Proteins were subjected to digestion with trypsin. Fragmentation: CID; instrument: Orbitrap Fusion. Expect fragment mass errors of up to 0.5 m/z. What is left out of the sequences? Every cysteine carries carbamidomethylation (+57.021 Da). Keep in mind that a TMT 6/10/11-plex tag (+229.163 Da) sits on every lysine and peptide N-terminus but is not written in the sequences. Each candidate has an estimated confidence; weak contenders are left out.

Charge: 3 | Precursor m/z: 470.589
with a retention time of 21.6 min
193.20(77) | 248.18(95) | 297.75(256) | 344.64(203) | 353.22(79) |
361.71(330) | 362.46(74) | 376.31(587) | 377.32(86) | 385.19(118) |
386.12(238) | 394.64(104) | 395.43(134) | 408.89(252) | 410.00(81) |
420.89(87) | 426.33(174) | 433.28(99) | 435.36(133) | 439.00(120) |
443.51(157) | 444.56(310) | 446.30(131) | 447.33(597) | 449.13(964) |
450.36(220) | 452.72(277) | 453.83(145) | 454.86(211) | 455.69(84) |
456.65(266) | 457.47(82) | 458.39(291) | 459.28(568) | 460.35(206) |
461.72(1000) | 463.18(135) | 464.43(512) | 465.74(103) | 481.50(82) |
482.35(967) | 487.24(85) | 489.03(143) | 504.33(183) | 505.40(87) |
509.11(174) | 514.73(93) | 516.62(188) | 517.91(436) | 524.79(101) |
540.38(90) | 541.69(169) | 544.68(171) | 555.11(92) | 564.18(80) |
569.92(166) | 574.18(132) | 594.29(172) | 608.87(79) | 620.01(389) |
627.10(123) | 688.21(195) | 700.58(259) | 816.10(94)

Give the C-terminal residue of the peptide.
K (lysine).

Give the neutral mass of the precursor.
Using (m/z − 1.00728) × 3, the mass is 1408.745 Da.

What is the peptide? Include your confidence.
1. MTPEQM[Oxidation]AK (prob. 0.99)

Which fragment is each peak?
- 344.64: b4++
- 361.71: y4++
- 376.31: y1
- 377.32: y1 M+1
- 408.89: b5++
- 426.33: y5++
- 447.33: y2
- 482.35: b6++
- 517.91: b7++
- 594.29: y3

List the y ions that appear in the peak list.
y1, y2, y3, y4 and y5.

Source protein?
Unconventional myosin-VI (MYO6, Q9UM54), residues 1053 to 1060.